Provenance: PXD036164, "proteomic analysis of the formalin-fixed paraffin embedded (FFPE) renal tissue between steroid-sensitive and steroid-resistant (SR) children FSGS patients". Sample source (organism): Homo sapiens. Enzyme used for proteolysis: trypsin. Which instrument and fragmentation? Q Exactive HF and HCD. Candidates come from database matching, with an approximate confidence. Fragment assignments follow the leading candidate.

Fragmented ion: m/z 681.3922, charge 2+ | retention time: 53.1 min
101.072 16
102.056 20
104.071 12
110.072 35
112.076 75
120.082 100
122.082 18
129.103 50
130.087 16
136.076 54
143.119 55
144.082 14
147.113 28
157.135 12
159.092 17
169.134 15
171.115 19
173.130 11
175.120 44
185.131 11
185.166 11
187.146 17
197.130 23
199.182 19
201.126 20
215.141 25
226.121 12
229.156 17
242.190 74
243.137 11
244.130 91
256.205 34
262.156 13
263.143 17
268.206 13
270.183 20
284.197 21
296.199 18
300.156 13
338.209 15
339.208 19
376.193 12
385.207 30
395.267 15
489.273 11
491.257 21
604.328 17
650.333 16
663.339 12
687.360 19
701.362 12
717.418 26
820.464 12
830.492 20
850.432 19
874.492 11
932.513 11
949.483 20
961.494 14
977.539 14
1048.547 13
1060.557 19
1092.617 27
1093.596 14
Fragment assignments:
- imm(E), 102.06
- imm(F), 120.08
- a1, 129.10
- y1-17, 130.09
- y1, 147.11
- a2, 242.19
- b2, 270.18
- b3, 385.21
- int LDFI, 489.27
- y5, 604.33
- y6, 717.42
- y7, 830.49
Call: K(+27.99)LDFIILNETK, probability 35%